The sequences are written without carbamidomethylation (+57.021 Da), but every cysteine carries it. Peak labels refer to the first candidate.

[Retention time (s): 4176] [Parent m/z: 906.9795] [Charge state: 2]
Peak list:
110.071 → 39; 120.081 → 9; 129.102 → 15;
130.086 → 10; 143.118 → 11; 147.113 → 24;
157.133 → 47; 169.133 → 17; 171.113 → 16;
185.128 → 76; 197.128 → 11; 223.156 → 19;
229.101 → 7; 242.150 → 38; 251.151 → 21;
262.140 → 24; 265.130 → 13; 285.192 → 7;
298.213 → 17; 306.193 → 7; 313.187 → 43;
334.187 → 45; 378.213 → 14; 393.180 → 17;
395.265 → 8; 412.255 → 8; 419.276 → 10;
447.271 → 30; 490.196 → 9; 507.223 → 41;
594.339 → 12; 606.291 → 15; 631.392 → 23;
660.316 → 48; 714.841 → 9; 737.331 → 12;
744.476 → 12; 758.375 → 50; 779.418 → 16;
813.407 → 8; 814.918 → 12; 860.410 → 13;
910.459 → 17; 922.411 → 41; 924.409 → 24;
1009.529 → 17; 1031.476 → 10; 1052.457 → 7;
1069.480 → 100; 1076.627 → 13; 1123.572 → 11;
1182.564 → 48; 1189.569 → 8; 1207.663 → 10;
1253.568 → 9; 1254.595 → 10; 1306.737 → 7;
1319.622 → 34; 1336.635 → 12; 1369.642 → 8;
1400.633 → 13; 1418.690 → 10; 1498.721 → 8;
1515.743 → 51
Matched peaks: [(147.113, "y1 +K"), (262.140, "y2 +D"), (393.180, "y3 +M"), (507.223, "y4 +N"), (606.291, "y5 +V"), (737.331, "y6 +M"), (922.411, "y8 +GQ"), (1069.480, "y9 +F"), (1182.564, "y10 +I"), (1319.622, "y11 +H"), (660.316, "y11++"), (1418.690, "y12 +V"), (1515.743, "y13 +P"), (758.375, "y13++"), (814.918, "y14++ +I"), (185.128, "b2 +AI"), (298.213, "b3 +I"), (395.265, "b4 +P"), (631.392, "b6 +VH"), (744.476, "b7 +I"), (1076.627, "b10 +FGQ"), (1207.663, "b11 +M"), (1306.737, "b12 +V"), (129.102, "y1-H2O"), (130.086, "y1-NH3"), (490.196, "y4-NH3"), (1052.457, "y9-NH3"), (1498.721, "y13-NH3"), (157.133, "a2"), (169.133, "internal-PV-CO"), (197.128, "internal-PV"), (223.156, "internal-HI-CO"), (251.151, "internal-HI"), (334.187, "internal-PVH"), (447.271, "internal-IPVH"), (594.339, "internal-PVHIF"), (110.071, "Imm-H"), (120.081, "Imm-F")]
Best candidate: AIIPVHIFGQMVNMDK
Confidence in the match: firm
PTMs: none
Monoisotopic mass: 1811.9426 Da
Precursor error: +1.0 ppm
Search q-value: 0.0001
Measured neutral mass: 1811.944 Da
Order not shown by the fragments: A1-I2, G9-Q10
Another precursor seems to contribute: AVAAVFDTISQAM(ox)ASGEK/2 at m/z 906.45, with b2 171.113, b3 242.150, b4 313.187, b5 412.255, y9 924.409, y12 1253.568, y13 1400.633

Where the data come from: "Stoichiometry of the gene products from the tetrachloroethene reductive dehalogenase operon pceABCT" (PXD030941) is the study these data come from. Material from Dehalobacter restrictus was analysed. enzyme=trypsin. Acquisition: HCD on Orbitrap Exploris 480.